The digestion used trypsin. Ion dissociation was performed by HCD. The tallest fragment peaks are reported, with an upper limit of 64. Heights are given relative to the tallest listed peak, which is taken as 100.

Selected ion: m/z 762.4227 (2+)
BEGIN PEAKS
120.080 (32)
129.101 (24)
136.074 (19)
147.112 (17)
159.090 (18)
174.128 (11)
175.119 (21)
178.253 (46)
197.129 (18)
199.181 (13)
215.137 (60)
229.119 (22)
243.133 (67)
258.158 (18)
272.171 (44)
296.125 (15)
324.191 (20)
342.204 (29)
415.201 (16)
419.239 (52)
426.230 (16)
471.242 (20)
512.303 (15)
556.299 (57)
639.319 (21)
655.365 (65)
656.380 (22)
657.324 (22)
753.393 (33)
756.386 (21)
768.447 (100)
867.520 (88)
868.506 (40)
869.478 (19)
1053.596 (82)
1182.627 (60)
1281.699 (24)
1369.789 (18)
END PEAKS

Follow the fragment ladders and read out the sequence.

The precursor at m/z 762.4227, charge 2+, has a neutral mass of 1522.831 Da.

From the C-terminus, the y series, with water plus one proton (19.018) as its origin:
y1 175.119: +156.101 = R
y2 272.171: +97.052 = P
y3 419.239: +147.068 = F
y4 556.299: +137.060 = H
y5 655.365: +99.066 = V
y6 768.447: +113.082 = L/I
y7 867.520: +99.073 = V
y8 1053.596: +186.076 = W
y9 1182.627: +129.031 = E
y10 1281.699: +99.072 = V
Going from the last y ion to the whole peptide (MH+): 242.14 = a mass that would fit E + L/I, or K + N

b-ion ladder, read starting at the N-terminus, from a single proton (1.007):
b2 243.133: +242.126 = a mass that would fit E + L/I, or K + N
b3 342.204: +99.071 = V
b4 471.242: +129.038 = E
b5 657.324: +186.082 = W
b6 756.386: +99.062 = V
b7 869.478: +113.092 = L/I

That gives {242.126}VEWVLVHFPR; these steps do not settle the rest. L = Leu or Ile.

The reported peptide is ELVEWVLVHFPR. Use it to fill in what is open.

- EL: calculated 242.127, observed 242.126
The peptide's calculated mass is 1522.830 Da.

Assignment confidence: high, 99%
Explained peaks:
120.080  immonium F
159.090  immonium W
175.119  y1
215.137  a2
229.119  int(VE)
243.133  b2
272.171  y2
324.191  b3-H2O
342.204  b3
419.239  y3
471.242  b4
556.299  y4
639.319  b5-H2O
655.365  y5
657.324  b5
756.386  b6
768.447  y6
867.520  y7
869.478  b7
1053.596  y8
1182.627  y9
1281.699  y10